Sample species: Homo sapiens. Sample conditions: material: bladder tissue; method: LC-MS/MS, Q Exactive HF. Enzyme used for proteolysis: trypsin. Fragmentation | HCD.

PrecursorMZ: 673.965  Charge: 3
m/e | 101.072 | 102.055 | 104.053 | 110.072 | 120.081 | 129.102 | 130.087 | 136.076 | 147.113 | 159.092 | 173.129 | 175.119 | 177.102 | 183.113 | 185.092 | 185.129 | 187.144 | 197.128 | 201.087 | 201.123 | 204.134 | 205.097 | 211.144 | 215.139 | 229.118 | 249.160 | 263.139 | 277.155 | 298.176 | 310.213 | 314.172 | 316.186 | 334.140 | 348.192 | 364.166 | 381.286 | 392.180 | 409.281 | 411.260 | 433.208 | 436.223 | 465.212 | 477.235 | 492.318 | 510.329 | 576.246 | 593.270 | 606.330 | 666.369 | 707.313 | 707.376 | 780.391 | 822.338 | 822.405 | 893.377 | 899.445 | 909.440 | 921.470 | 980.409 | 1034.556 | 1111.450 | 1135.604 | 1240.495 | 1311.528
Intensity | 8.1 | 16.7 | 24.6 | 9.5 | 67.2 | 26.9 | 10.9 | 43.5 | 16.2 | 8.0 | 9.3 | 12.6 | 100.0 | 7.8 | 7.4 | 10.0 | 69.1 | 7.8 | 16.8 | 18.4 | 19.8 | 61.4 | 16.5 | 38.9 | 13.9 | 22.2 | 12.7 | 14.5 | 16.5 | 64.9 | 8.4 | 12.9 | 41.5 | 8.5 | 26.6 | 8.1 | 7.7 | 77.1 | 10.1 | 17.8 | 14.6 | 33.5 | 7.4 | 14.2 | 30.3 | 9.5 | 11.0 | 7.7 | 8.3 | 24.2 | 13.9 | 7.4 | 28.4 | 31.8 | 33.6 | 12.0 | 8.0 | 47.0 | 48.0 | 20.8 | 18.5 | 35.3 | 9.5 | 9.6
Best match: GFEVYLAEMSADNQTC(cam)GK
ID confidence: almost certain
Modifications: carbamidomethylation on C16
Chemical formula: C85H130N22O31S2
Protein match: YLP motif-containing protein 1 (YLPM1, P49750)
Residues: 1952-1969
Residues the ladder does not order: G1-F2, Y5-L6
What each peak is:
- 101.072: imm(Q)
- 102.055: imm(E)
- 104.053: imm(M)
- 120.081: imm(F)
- 129.102: y1-H2O
- 130.087: y1-NH3
- 136.076: imm(Y)
- 147.113: y1
- 177.102: a2
- 185.129: int(LA)
- 201.087: int(AE)
- 201.123: int(EV-CO)
- 204.134: y2
- 205.097: b2
- 229.118: int(EV)
- 249.160: int(YL-CO)
- 263.139: int(VY)
- 277.155: int(YL)
- 314.172: int(LAE)
- 334.140: b3
- 348.192: int(YLA)
- 364.166: y3
- 392.180: int(EVY)
- 433.208: b4
- 465.212: y4
- 477.235: int(YLAE)
- 576.246: y5-NH3
- 593.270: y5
- 707.313: y6
- 780.391: b7
- 822.338: y7
- 893.377: y8
- 909.440: b8
- 980.409: y9
- 1111.450: y10
- 1240.495: y11
- 1311.528: y12